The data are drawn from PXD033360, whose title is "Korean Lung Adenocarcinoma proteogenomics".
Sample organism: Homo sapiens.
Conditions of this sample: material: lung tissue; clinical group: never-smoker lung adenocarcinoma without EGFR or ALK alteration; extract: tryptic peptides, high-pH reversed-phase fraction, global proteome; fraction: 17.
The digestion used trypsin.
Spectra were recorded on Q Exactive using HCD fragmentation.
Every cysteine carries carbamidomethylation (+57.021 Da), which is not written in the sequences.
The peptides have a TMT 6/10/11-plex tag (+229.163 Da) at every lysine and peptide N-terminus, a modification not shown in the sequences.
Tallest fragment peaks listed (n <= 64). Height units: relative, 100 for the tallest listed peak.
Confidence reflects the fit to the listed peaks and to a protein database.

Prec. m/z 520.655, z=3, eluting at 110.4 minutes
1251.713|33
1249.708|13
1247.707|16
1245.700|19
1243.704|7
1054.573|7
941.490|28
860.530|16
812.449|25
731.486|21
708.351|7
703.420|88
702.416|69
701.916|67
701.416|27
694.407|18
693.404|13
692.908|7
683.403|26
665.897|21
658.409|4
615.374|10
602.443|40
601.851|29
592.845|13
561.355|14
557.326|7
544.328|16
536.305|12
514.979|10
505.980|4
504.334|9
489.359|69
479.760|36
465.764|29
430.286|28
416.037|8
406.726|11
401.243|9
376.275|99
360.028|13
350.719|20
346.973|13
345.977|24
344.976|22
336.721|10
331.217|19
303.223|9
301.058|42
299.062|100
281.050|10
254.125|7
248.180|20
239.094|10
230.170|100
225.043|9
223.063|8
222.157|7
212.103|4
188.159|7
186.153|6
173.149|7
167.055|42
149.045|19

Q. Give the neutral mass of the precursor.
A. With 1.00728 as the proton mass, (m/z − 1.00728) × 3 = 1558.943 Da.

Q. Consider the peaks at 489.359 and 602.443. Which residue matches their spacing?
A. The residue matching the gap of 113.084 is leucine or isoleucine (L/I), residue mass 113.084.

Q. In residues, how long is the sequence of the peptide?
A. The peptide is 9 residues long.

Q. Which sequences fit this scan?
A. TVNREELLK 99%

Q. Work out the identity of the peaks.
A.
mz,ion
230.170,intact tag
303.223,a1
331.217,b1
350.719,b4++
376.275,y1
406.726,b5-NH3++
430.286,b2
479.760,b6++
489.359,y2
514.979,precursor-NH3+++
536.305,b7++
544.328,b3
557.326,y7-NH3++
592.845,b8++
602.443,y3
615.374,y8++
683.403,b4-NH3
731.486,y4
812.449,b5-NH3
860.530,y5
941.490,b6-NH3
1054.573,b7-NH3

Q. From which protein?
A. E3 ubiquitin-protein ligase TRIP12 (TRIP12, Q14669), residues 1592 to 1600.

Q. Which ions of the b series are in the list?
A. b1, b2, b3, b4, b6, b7 and b8.

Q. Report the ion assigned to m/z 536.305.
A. m/z: 536.305 | Ion: b7++ | Description: the first 7 residues (TVNREEL), charge 2+

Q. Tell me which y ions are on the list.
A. y1, y2, y3, y4, y5 and y8.